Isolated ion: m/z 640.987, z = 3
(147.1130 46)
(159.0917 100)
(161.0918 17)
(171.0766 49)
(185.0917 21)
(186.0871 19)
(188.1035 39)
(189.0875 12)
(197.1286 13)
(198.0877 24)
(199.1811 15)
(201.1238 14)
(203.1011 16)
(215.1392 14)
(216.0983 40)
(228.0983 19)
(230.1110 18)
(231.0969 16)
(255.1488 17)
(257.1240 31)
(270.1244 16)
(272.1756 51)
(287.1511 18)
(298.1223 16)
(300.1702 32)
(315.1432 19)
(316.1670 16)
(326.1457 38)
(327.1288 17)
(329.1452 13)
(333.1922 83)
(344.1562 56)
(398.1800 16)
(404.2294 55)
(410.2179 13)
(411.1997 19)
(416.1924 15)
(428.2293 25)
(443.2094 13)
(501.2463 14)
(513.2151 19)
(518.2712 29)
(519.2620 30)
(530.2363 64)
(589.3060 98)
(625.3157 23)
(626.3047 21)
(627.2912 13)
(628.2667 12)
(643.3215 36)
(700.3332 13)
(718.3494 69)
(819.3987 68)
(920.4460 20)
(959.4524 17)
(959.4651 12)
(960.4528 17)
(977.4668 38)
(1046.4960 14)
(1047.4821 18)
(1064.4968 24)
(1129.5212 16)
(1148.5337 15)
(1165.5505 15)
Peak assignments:
- 147.11: y1 +K
- 333.19: y2 +W
- 404.23: y3 +A
- 518.27: y4 +N
- 589.31: y5 +A
- 718.35: y6 +E
- 819.40: y7 +T
- 920.45: y8 +T
- 977.47: y9 +G
- 1064.50: y10 +S
- 1165.55: y11 +T
- 216.10: b2 +NT
- 344.16: b3 +Q
- 530.24: b4 +W
- 643.32: b5 +L
- 501.25: y4-NH3
- 700.33: y6-H2O
- 959.45: y9-H2O
- 960.45: y9-NH3
- 1046.50: y10-H2O
- 1047.48: y10-NH3
- 1148.53: y11-NH3
- 198.09: b2-H2O
- 326.15: b3-H2O
- 327.13: b3-NH3
- 513.22: b4-NH3
- 625.32: b5-H2O
- 188.10: a2
- 161.09: TS-CO internal
- 171.08: TS-H2O internal
- 185.09: TT-H2O internal
- 186.09: AN internal
- 189.09: TS internal
- 197.13: LT-H2O internal
- 203.10: TT internal
- 215.14: LT internal
- 230.11: TQ internal
- 231.10: TE internal
- 257.12: ANA internal
- 272.18: WL-CO internal
- 287.15: QW-CO internal
- 300.17: WL internal
- 315.14: QW internal
- 398.18: TQW-H2O internal
- 416.19: TQW internal
- 428.23: QWL internal
- 159.09: imm. W
Proposed sequence: NTQWLLTSGTTEANAWK
Assignment confidence: near certain
Modified residues: none | Intensity explained: 85% | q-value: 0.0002 | From protein: Streptavidin (P22629) | Protein positions: 129-145 | Species: Streptomyces avidinii | Order not fixed by the main ion series: N1-T2

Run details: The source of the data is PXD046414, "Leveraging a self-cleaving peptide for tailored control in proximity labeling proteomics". The sample analysed here came from Homo sapiens. The sample: material: cells; extract: streptavidin pull-down of biotinylated proteins. Digestion protease: trypsin. Run on Q Exactive HF. The peak lists were processed by MaxQuant, which moves fragments of known charge to their 1+ m/z.